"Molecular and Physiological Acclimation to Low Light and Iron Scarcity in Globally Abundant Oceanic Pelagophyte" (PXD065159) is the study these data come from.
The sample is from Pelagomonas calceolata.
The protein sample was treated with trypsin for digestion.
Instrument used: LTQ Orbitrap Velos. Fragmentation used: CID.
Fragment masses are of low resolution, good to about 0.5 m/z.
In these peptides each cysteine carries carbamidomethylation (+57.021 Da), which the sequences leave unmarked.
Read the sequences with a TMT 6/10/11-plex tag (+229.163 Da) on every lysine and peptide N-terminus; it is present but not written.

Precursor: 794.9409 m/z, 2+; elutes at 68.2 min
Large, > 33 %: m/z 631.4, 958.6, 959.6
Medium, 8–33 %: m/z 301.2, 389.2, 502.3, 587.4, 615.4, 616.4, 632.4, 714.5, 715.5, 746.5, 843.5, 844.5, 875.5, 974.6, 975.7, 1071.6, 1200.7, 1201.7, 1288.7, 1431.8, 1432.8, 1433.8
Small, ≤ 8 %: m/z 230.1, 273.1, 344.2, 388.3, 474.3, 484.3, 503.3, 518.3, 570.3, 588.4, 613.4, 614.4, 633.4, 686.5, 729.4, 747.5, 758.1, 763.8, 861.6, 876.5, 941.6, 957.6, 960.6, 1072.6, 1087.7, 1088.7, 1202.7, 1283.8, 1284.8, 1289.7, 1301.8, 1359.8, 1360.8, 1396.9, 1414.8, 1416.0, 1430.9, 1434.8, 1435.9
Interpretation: ASNIVEDLETLR
Confidence in the match: confident, 99%
Formula: C65[13C]4H118N17[15N]O24
Matched intensity: 83%
Backbone bonds with an ion: 11 of 11
Source protein: Coatomer subunit delta (PCAL00307_LOCUS6893, A0A7S3ZRB7)
Protein's organism: Pelagomonas calceolata
Measured neutral mass: 1587.867 Da
Peak labels: 389.2 y(3) | 518.3 y(4) | 631.4 y(5) | 746.5 y(6) | 875.5 y(7) | 974.6 y(8) | 1087.7 y(9) | 1201.7 y(10) | 1288.7 y(11) | 301.2 b(1) | 388.3 b(2) | 502.3 b(3) | 615.4 b(4) | 714.5 b(5) | 843.5 b(6) | 958.6 b(7) | 1071.6 b(8) | 1200.7 b(9) | 1301.8 b(10) | 1414.8 b(11) | 613.4 y(5)-H2O | 614.4 y(5)-NH3 | 729.4 y(6)-NH3 | 957.6 y(8)-NH3 | 484.3 b(3)-H2O | 941.6 b(7)-NH3 | 1283.8 b(10)-H2O | 1396.9 b(11)-H2O | 474.3 a(3) | 587.4 a(4) | 686.5 a(5) | 503.3 b(3) 13C | 616.4 b(4) 13C | 632.4 y(5) 13C | 715.5 b(5) 13C | 747.5 y(6) 13C | 844.5 b(6) 13C | 876.5 y(7) 13C | 959.6 b(7) 13C | 975.7 y(8) 13C | 1072.6 b(8) 13C | 1088.7 y(9) 13C | 1202.7 y(10) 13C | 1289.7 y(11) 13C | 1416.0 b(11) 13C